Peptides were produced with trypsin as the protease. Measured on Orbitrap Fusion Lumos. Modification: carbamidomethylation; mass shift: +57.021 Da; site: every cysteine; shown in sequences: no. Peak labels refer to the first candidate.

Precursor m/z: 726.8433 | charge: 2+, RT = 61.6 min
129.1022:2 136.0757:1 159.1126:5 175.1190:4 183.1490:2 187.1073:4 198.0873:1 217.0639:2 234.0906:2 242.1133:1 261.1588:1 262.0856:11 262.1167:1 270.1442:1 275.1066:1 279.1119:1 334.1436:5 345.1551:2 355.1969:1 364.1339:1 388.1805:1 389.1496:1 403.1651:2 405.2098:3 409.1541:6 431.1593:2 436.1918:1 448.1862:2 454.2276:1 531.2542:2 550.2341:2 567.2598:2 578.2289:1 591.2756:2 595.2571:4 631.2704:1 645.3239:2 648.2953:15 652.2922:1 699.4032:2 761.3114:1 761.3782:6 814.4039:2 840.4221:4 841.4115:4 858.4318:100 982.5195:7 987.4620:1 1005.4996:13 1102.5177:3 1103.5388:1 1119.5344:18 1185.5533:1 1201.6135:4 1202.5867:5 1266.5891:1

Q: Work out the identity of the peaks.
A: {"a2": 159.1126, "y1": 175.1190, "b2": 187.1073, "M(ox)N-CO internal": 234.0906, "M(ox)N internal": 262.0856, "NF internal": 262.1167, "b3-CH4SO": 270.1442, "b3": 334.1436, "y3-NH3": 388.1805, "y3": 405.2098, "M(ox)NF internal": 409.1541, "b4-NH3": 431.1593, "b4": 448.1862, "PIGGE internal": 454.2276, "b5-CH4SO": 531.2542, "a5": 567.2598, "b5-NH3": 578.2289, "y5": 591.2756, "b5": 595.2571, "y6-NH3": 631.2704, "y6": 648.2953, "y7": 761.3782, "y8-H2O": 840.4221, "y8-NH3": 841.4115, "y8": 858.4318, "y9": 1005.4996, "y10-NH3": 1102.5177, "y10": 1119.5344, "y11-CH4SO": 1202.5867, "y11": 1266.5891}

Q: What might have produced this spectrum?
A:
* SVM(ox)NFPIGGETER, probability 0.99

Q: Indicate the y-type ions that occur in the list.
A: y1, y3, y5, y6, y7, y8, y9, y10 and y11.

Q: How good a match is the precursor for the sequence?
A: m/z calculated: 726.8430. Resulting error: +0.4 ppm.

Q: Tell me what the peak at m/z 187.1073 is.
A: Ion: b2. m/z: 187.1073. Corresponds to the first 2 residues (SV), charge 1+.

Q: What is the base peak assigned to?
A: Peak at m/z 858.4318, assigned y8: the last 8 residues (PIGGETER), charge 1+.